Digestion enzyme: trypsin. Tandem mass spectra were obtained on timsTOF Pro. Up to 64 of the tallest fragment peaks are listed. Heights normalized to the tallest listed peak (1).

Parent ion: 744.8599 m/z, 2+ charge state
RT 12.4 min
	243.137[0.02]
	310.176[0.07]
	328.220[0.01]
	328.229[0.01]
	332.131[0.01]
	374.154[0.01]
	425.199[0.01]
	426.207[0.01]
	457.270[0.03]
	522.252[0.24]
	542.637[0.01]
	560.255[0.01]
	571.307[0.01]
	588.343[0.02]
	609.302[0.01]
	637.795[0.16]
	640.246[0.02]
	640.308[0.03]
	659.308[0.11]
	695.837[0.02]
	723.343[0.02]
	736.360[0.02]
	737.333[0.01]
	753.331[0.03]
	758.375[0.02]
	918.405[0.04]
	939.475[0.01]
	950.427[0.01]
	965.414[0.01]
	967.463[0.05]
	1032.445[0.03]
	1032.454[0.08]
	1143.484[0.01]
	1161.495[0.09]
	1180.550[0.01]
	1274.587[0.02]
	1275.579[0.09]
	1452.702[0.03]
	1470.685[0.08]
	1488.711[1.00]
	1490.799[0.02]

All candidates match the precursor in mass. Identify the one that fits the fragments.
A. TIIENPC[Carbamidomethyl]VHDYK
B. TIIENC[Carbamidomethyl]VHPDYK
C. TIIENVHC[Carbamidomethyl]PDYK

Answer: B
How many b and y ions does each candidate match? 10 for A, 14 for B and 12 for C.

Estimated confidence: 99%
Labelled peaks: 310.18 y2+; 425.20 y3+; 522.25 y4+; 659.31 y5+; 758.38 y6+; 918.41 y7+; 1032.45 y8+; 1161.50 y9+; 1274.59 y10+; 637.80 y10++; 328.22 b3+; 457.27 b4+; 571.31 b5+; 967.46 b8+; 1143.48 y9-H2O+; 950.43 b8-NH3+; 939.48 a8+; 736.36 precursor-NH3++; 1488.71 precursor+